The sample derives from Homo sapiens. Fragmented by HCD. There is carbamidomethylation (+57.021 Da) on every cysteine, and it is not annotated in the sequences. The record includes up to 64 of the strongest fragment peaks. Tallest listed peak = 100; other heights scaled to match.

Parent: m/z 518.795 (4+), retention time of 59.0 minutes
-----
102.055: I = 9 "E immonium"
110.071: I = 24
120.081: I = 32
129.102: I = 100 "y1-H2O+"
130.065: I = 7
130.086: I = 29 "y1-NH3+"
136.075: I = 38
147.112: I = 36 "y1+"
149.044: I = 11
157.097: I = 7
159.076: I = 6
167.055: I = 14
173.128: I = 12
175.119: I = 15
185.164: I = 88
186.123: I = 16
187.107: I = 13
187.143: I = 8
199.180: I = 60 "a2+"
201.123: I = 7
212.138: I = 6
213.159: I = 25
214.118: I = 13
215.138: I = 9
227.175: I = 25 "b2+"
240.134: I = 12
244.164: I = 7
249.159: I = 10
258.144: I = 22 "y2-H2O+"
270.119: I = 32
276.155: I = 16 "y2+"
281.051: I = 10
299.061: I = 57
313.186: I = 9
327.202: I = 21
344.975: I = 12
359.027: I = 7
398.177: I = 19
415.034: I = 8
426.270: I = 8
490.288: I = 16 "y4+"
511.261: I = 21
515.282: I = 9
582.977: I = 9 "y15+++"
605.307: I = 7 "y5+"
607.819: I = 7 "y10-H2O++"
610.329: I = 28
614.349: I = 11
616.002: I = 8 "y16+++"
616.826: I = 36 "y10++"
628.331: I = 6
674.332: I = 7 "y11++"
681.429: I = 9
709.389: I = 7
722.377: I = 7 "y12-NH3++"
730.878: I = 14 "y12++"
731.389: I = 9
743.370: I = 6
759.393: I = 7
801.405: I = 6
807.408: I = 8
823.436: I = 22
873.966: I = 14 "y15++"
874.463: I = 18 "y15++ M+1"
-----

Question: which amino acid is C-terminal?
K, lysine.

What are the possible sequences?
ILVGTKLDLRDDKDTIEK (99%)

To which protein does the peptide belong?
Ras-related C3 botulinum toxin substrate 1 (RAC1, P63000), residues 111 to 128; number of other genes with the same peptide: 1.

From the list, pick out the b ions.
b2.